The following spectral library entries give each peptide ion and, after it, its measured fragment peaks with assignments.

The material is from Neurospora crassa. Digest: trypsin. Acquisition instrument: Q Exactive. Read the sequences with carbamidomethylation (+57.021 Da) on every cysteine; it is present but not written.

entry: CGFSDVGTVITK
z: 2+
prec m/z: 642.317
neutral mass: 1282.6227
peak_mz|Abundance|Annotation
103.055|184|
104.054|230|
110.072|1643|
116.017|299|
120.081|8413|imm(F)
127.051|5435|
128.798|195|
129.103|3298|y1-H2O
130.087|1404|y1-NH3
133.043|4165|a1
136.076|1500|
136.846|172|
145.043|990|
147.077|290|
147.113|3320|y1
155.911|188|
171.113|310|
173.038|1025|
175.119|297|
177.102|294|int. GF-CO
181.110|211|
185.129|225|
185.166|332|int. VI-CO
190.065|3267|a2
199.109|240|
200.049|211|b2-H2O
201.033|714|
201.124|252|int. TV
205.097|246|int. GF
209.104|782|
211.144|291|
212.140|245|
213.087|425|
213.159|324|int. VI
215.103|291|int. DV
215.139|955|int. IT
218.060|10000|b2
230.060|330|
230.150|1522|y2-H2O
235.108|455|int. FS
240.134|2284|int. VGT-H2O
248.160|5562|y2
251.103|675|
258.145|1188|int. VGT
262.130|330|
274.117|292|
296.132|260|
311.209|287|
314.135|978|
314.210|259|int. TVI
320.107|1070|
337.131|1315|a3
339.203|434|
343.235|707|y3-H2O
348.102|847|
350.134|345|int. FSD
355.161|742|
357.216|210|int. VGTV
361.245|3328|y3
364.135|239|
365.128|7632|b3
373.171|290|int. DVGT
424.185|680|
434.150|263|b4-H2O
442.194|1449|
442.298|237|y4-H2O
449.202|302|int. FSDV
454.231|1003|
460.204|760|
460.312|1110|y4
503.164|214|
508.286|336|
523.249|360|
532.149|424|
541.262|1602|
549.179|764|b5-H2O
550.173|240|
559.269|464|
561.362|429|y5
567.184|234|b5
600.369|459|y6-H2O
618.384|3298|y6
654.343|278|
688.330|366|
717.454|2388|y7
787.429|361|
788.434|364|
806.307|311|b8-H2O
832.485|1337|y8
905.375|267|b9-H2O
919.512|3308|y9
920.499|828|
1066.568|1047|y10
1123.569|356|
END
Estimated probability: 0.99

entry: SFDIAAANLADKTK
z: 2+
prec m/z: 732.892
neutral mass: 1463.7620
peak_mz|Abundance|Annotation
102.056|259|
110.072|753|
115.087|870|
120.081|4841|imm(F)
129.103|2681|y1-H2O
130.086|748|y1-NH3
131.082|415|
136.076|6060|
136.086|223|
141.066|537|
143.082|516|
143.119|188|
147.113|1252|y1
157.134|426|
159.076|678|
159.091|217|
169.097|202|
173.129|250|
175.119|1059|
183.113|193|
183.149|497|
185.128|880|
187.072|522|
199.108|385|
199.181|10000|
200.104|222|
200.140|436|
201.123|715|
204.135|189|
207.113|4939|a2
211.144|530|
212.104|1125|
215.140|190|
216.135|487|
226.118|558|
227.176|5796|
228.135|386|
229.119|235|
230.077|1007|
232.113|232|
234.145|2012|
235.107|2374|b2
244.129|387|
253.191|206|
256.165|554|int. IAA
258.108|233|
260.197|540|
263.103|232|
270.108|447|
277.119|412|
279.097|468|
283.144|1665|
291.167|731|
298.214|1951|
299.171|233|int. ANL
311.139|202|
313.187|225|
325.188|753|
334.140|196|
347.230|226|
348.154|450|
350.135|2881|b3
376.254|256|y3
393.140|541|
396.223|390|
404.251|1638|
405.178|224|
406.195|227|
421.172|204|
469.204|244|
471.294|1266|
472.299|1613|
475.289|1904|
491.284|392|y4
539.263|468|
545.238|208|
562.320|221|y5
586.321|182|
604.330|952|
640.301|536|
653.824|250|
654.334|734|
674.278|458|
745.310|200|
751.401|1436|
789.445|217|y7
860.485|406|y8
931.528|807|y9
937.463|926|
1002.561|937|y10
1016.487|227|
1017.484|533|
1021.514|186|
1038.530|713|
1095.536|1082|
1166.578|847|
1167.557|467|
1237.595|873|
1306.637|451|
1307.639|492|
END
Estimated probability: 0.99

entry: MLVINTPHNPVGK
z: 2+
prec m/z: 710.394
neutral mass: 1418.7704
peak_mz|Abundance|Annotation
101.071|460|
102.056|1472|
104.054|1641|imm(M)
110.072|3032|imm(H)
115.087|416|
120.081|3811|
127.087|803|
129.103|9253|y1-H2O
130.087|1266|y1-NH3
136.076|2166|
141.102|437|
143.118|4719|
147.113|4731|y1
155.082|418|
158.093|848|
161.075|728|
169.098|410|
169.134|1365|
171.113|3113|
171.150|1736|
173.129|3069|
175.119|3833|
183.150|1846|
185.166|2308|
187.145|3638|
189.069|916|
197.129|1234|
197.165|409|
199.072|387|
199.144|2008|
201.087|895|
201.124|2671|
204.135|1722|y2
211.145|1554|
212.104|467|
213.160|880|
215.140|1152|
216.098|895|
217.137|9722|a2
219.149|390|
226.120|1514|
226.156|445|
227.139|601|
228.136|970|
231.113|792|
235.120|1809|
240.135|1301|
245.077|1034|
245.132|10000|b2
246.156|1766|
252.108|875|
254.150|4250|int. PVG
260.197|2646|
272.161|2612|
279.135|389|
299.178|744|
311.170|667|int. NPV
312.158|466|
325.187|1382|
339.240|1002|
344.200|3508|b3
349.161|1696|int. PHN
353.181|1934|
357.250|6011|
400.257|2578|y4
489.239|760|
514.299|1268|y5
517.297|389|
553.348|794|
564.250|809|
588.311|1630|
651.357|845|y6
677.336|740|
692.425|719|
701.356|1116|
716.403|465|
717.349|917|
718.354|1160|
733.446|753|
742.417|430|
748.412|3359|y7
788.397|1548|
789.396|2474|
790.386|842|
849.453|408|y8
872.484|967|
900.422|803|
913.444|1702|
916.499|1862|
917.436|1210|
918.438|2192|
943.577|1472|
945.470|768|
963.492|1886|y9
1032.450|1490|
1033.467|3721|
1044.582|759|
1076.584|1699|y10
1146.533|1270|
1175.642|753|y11
END
Estimated probability: 0.99

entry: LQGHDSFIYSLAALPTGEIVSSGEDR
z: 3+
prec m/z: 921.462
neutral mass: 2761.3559
peak_mz|Abundance|Annotation
101.071|527|imm(Q)
104.053|682|
110.072|1495|imm(H)
120.081|10000|imm(F)
129.103|2839|
130.087|588|
136.076|8257|imm(Y)
147.113|1663|
155.081|779|
157.134|556|int. LA-CO
159.092|2194|
169.134|615|
171.113|1630|int. PT-CO
173.129|1793|int. SL-CO
175.119|4360|y1
183.150|583|int. LP-CO
184.074|2693|
185.129|879|int. LA
185.166|1027|int. IV-CO
187.145|582|
197.129|1243|
199.108|791|int. PT
199.181|720|
200.140|592|
201.124|1501|int. SL
211.144|775|int. LP
212.103|819|
213.160|715|int. IV
215.140|1273|
216.098|1772|
227.176|828|
228.134|1056|
229.119|715|
233.165|1278|int. FI-CO
242.150|899|b2
249.159|550|
254.151|566|
261.161|1044|int. FI
267.150|2920|
269.124|605|
290.147|856|y2
295.144|947|
300.156|755|int. GEI
305.186|1186|
310.213|1290|
315.166|601|
325.187|695|
340.162|851|
346.177|629|
357.177|829|
385.171|1219|int. PTGE
435.726|794|
449.725|570|b8²⁺
476.212|556|y4
491.265|1288|
498.252|1188|
531.257|761|b9²⁺
563.243|713|y5
565.768|2418|b10-H2O²⁺
574.771|1586|b10²⁺
622.308|1053|b11-H2O²⁺
623.798|1022|y12²⁺
639.309|630|
650.273|1860|y6
654.324|1108|
655.331|1217|
742.383|624|y15-H2O²⁺
749.342|2449|y7
767.344|638|b7-H2O
769.340|721|
784.367|592|
785.363|1974|b7
862.428|1415|y8
863.416|839|
869.948|811|
898.446|2206|b8
899.438|1166|
901.944|659|
902.452|861|
953.459|887|
954.473|1245|
955.492|1017|
967.462|851|
1048.493|1159|y10
1061.498|877|b9
1071.630|566|
1080.534|778|
1100.585|1255|b21²⁺
1110.553|725|
1130.535|1788|b10-H2O
1131.514|1252|b10-NH3
1148.541|1515|b10
1149.543|1593|y11
1150.531|666|
1164.568|743|
1197.582|532|
1198.584|764|
1228.576|547|y12-H2O
1246.594|8198|y12
1253.522|585|
END
Estimated probability: 0.99

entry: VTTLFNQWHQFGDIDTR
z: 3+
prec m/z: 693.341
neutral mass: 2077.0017
peak_mz|Abundance|Annotation
101.072|837|imm(Q)
102.055|210|
110.072|1697|imm(H)
111.092|213|
112.087|211|imm(R-NH3)
115.086|245|
116.070|250|
120.081|2988|imm(F)
128.107|1821|
129.103|1848|
130.065|227|
130.087|886|
132.077|266|
133.042|211|
136.076|901|
138.092|325|
143.118|240|
147.113|756|
155.118|374|
157.097|196|
158.093|384|y1-NH3
159.092|638|imm(W)
167.081|217|
169.098|353|
169.134|497|
171.112|245|
173.129|2734|a2
175.120|1365|y1
183.113|1642|b2-H2O
183.149|253|
184.074|496|
185.092|565|int. TT-H2O
185.165|206|
187.145|2659|int. TL-CO
191.118|279|
197.128|404|int. TL-H2O
199.180|197|
200.103|291|
201.124|1617|b2
203.102|219|int. TT
211.144|228|
212.103|224|
215.139|936|int. TL
217.134|201|
218.150|243|
219.114|533|
219.149|346|
226.083|384|
226.119|251|
229.119|295|int. DI
232.141|370|
233.129|270|
233.165|430|int. LF-CO
240.135|613|
243.110|792|int. NQ
252.170|473|
254.150|201|
259.140|363|y2-NH3
261.160|266|int. LF
262.119|768|int. FN
266.125|435|int. HQ
266.150|994|
275.174|330|
275.209|282|
276.167|10000|y2
280.166|264|
284.161|1842|b3-H2O
290.150|305|
298.177|491|
307.177|212|
324.146|576|int. WH
332.194|589|
390.176|597|int. FNQ
391.194|394|y3
418.213|222|
429.189|353|int. NQW
445.280|197|
452.205|362|int. QWH
504.279|1111|y4
544.761|462|y9²⁺
611.369|199|
638.321|248|
655.378|219|
676.324|1134|y6
685.325|255|
713.314|317|
758.857|265|y12²⁺
813.361|382|
823.397|1886|y7
832.376|591|
832.892|285|
841.385|274|
911.556|301|
933.443|394|y8-H2O
934.435|754|y8-NH3
939.539|210|
951.456|1558|y8
970.556|218|
1088.514|2020|y9
1274.594|803|y10
END
Estimated probability: 0.99

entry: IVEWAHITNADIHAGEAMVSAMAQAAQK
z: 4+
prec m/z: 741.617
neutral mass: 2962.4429
peak_mz|Abundance|Annotation
101.072|2234|imm(Q)
104.053|8105|imm(M)
110.072|7510|imm(H)
120.081|2411|
127.087|1134|
129.103|3635|y1-H2O
130.087|1848|y1-NH3
131.082|1545|int. SA-CO
136.076|1913|
147.113|2903|y1
155.082|653|
159.077|1259|int. SA
159.092|1765|imm(W)
169.097|1183|int. VS-H2O
175.090|1650|int. AM-CO
175.119|1175|
183.077|664|
184.074|2522|
185.165|4307|a2
187.109|657|int. VS
197.129|761|int. IT-H2O
200.103|2986|int. AQ
201.123|884|
203.085|1857|int. AM
209.105|854|int. AH
213.160|2517|b2
215.140|1322|int. IT
223.156|721|int. HI-CO
240.134|1453|
243.132|1033|
251.151|1471|int. HI
257.162|1427|y2-H2O
258.145|3411|y2-NH3
271.141|2573|int. AQA
275.172|2126|y2
290.117|682|int. SAM
322.187|803|int. AHI
331.143|1235|int. MAQ
342.210|1335|
346.209|3679|y3
361.153|676|int. SAMA
374.193|660|y7²⁺
395.174|667|
402.183|786|int. AMAQ
417.248|4561|y4
466.202|980|
473.218|836|
486.235|630|int. VEWA
508.251|1043|
527.294|1124|
528.280|3154|b4
545.307|3186|y5
554.305|2194|
579.288|1571|
599.320|1846|b5
615.804|916|
616.344|10000|y6
652.308|1028|
708.385|1293|a6
710.340|638|
723.340|893|y15-H2O²⁺
730.355|851|y7-NH3
736.377|3066|b6
743.374|612|y22³⁺
747.383|6030|y7
750.884|3174|b13²⁺
765.359|1105|
773.365|795|
773.856|728|
786.402|2573|b14²⁺
800.370|717|
808.879|1515|
814.914|1500|b15²⁺
818.418|2588|y8
849.458|2673|b7
865.430|1199|
870.920|686|b16-NH3²⁺
879.435|6089|b16²⁺
905.452|4451|y9
907.440|800|
909.408|1134|
914.954|9888|b17²⁺
924.439|745|
927.491|1438|
950.502|938|b8
958.446|790|
959.515|726|
966.468|604|
967.478|760|
980.464|3398|b18²⁺
1004.507|609|
1022.480|622|
1030.000|828|b19²⁺
1064.524|2397|b20-H2O²⁺
1093.516|652|
1100.519|659|b21-NH3²⁺
1135.561|662|y11
1230.581|798|
1250.621|3179|b11
1363.703|2231|b12
END
Estimated probability: 0.99